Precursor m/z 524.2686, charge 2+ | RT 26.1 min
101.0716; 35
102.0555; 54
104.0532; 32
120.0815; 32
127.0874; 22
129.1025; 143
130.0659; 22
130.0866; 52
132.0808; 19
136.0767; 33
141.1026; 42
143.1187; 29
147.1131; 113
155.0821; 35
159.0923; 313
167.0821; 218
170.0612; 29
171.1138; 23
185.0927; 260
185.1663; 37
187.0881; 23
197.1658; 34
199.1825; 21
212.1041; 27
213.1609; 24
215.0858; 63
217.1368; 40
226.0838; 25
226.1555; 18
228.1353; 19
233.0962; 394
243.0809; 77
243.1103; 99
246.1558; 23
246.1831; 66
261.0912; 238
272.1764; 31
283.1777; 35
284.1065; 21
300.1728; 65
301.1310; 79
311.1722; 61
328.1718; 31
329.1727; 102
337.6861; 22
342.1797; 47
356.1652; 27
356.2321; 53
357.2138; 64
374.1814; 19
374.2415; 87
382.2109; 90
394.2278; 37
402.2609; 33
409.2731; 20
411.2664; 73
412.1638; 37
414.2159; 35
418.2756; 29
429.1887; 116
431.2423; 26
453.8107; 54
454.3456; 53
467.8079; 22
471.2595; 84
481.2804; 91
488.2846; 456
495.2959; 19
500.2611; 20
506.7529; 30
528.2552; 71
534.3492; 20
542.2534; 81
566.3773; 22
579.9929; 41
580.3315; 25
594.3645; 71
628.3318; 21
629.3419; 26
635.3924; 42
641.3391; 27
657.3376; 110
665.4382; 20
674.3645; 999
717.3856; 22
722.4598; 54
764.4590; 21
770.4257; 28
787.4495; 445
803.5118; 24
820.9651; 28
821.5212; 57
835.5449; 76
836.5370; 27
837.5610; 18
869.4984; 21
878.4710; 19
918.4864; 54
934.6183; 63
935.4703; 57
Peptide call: EMIWNQVK, probability 99%
PTMs: none; Formula: C47H74N12O13S; Explained intensity: 63%; Backbone bonds with an ion: 7 of 7; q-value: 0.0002; Precursor neutral mass: 1046.523 Da
Interpreted peaks: y5 at 674.3645 | y4 at 488.2846 | y6 at 787.4495 | a2 at 233.0962 | immonium W at 159.0923 | b2 at 261.0912 | y1-H2O at 129.1025 | int. WNQ at 429.1887 | y1 at 147.1131 | y5-NH3 at 657.3376 | y5-NH3²⁺ at 329.1727 | int. NQ at 243.1103 | y3 at 374.2415 | y4-NH3 at 471.2595 | int. WN at 301.1310 | b2-H2O at 243.0809 | int. WNQV at 528.2552 | y2 at 246.1831 | int. IW at 300.1728 | y3-NH3 at 357.2138 | a1 at 102.0555 | y7 at 918.4864 | y3-H2O at 356.2321 | y1-NH3 at 130.0866 | int. NQV at 342.1797 | y6²⁺ at 394.2278 | immonium Q at 101.0716 | int. IWN at 414.2159 | immonium M at 104.0532 | int. IW-CO at 272.1764 | y6-NH3 at 770.4257 | b3-H2O at 356.1652 | y5²⁺ at 337.6861 | int. QV at 228.1353

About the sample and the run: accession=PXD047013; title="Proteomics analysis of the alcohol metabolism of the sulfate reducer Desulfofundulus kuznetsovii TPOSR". Organism of origin: Desulfofundulus sp. TPOSR. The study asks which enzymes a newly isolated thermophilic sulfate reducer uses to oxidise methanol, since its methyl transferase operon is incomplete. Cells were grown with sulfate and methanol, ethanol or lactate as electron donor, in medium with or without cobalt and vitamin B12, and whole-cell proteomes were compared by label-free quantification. The sample: strain: TPOSR (DSM 110707); genome: GCF_011393055.1; material: cells; treatment: lactate (20 mM) as electron donor; time: mid-exponential phase. Enzyme used for proteolysis: trypsin. The spectra come from Orbitrap Exploris 480, and fragmentation was by HCD.